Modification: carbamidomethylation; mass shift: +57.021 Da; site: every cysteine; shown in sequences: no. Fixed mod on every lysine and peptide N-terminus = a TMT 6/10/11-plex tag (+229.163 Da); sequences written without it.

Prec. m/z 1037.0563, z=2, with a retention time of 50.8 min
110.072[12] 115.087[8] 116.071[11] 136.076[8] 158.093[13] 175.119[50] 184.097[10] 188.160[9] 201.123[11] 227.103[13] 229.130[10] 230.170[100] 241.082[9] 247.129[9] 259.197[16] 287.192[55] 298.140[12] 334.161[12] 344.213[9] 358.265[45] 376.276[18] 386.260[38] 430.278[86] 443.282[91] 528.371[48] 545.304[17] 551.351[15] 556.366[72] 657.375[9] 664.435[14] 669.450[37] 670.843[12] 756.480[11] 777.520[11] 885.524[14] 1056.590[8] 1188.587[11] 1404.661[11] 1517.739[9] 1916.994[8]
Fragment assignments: 175.119: y1 +R, 430.278: y4 +IAA, 545.304: y5 +D, 1188.587: y11, 1404.661: y13 +SE, 1517.739: y14 +I, 287.192: b1 +G, 386.260: b2 +V, 443.282: b3 +G, 556.366: b4 +I, 669.450: b5 +I, 756.480: b6 +S, 885.524: b7 +E, 1056.590: b9 +GN, 158.093: y1-NH3, 229.130: y2-NH3, 259.197: a1, 358.265: a2, 528.371: a4, 201.123: int IS, 230.170: tag ion
Proposed peptide: GVGIISEGNE[Methyl]TVEDIAAR
P(correct): 0.45
Alternative assignments: GVGIISEGNETVE[Methyl]DIAAR, 0.45

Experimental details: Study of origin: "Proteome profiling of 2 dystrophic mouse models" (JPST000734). Organism: Mus musculus. Sample conditions: strain: C57BL/6 background; material: tibialis anterior muscle; health: mixed: healthy and Duchenne muscular dystrophy models; multiplexed genotypes: wild type, mdx, mdx52 (3 mice each); fraction: IEF fraction 26. Digestion of the proteins employed trypsin. For these measurements the instrument was Q Exactive and fragmentation was done by HCD.